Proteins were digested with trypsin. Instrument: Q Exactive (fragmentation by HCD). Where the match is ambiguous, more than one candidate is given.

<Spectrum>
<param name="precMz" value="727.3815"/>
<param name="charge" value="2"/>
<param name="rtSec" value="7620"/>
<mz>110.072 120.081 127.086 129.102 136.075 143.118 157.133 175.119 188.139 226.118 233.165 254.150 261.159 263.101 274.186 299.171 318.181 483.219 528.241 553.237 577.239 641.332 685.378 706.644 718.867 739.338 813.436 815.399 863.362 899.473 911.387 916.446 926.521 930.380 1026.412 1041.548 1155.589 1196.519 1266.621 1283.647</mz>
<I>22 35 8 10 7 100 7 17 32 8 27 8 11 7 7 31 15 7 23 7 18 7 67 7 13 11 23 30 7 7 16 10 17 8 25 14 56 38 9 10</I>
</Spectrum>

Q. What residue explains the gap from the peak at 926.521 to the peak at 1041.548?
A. Here the gap is 115.027, a match for aspartate (D) with its residue mass of 115.027.

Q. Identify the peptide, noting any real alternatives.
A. {"(+57.02)-LQNDIQPWQVR": "85%"}

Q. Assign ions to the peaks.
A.
y1 175.119
y2 274.186
y5 685.378
y6 813.436
y7 926.521
y8 1041.548
y9 1155.589
y10 1283.647
b2 299.171
b4 528.241
y10-NH3 1266.621
a1 143.118
precursor-NH3++ 718.867
QP internal 226.118

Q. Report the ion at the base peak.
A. The m/z 143.118 peak is a1, meaning the first residue (L), charge 1+, minus CO.

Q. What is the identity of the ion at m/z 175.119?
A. That's y1 at m/z 175.119, in other words the last residue (R), charge 1+.

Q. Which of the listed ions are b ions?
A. b2 and b4.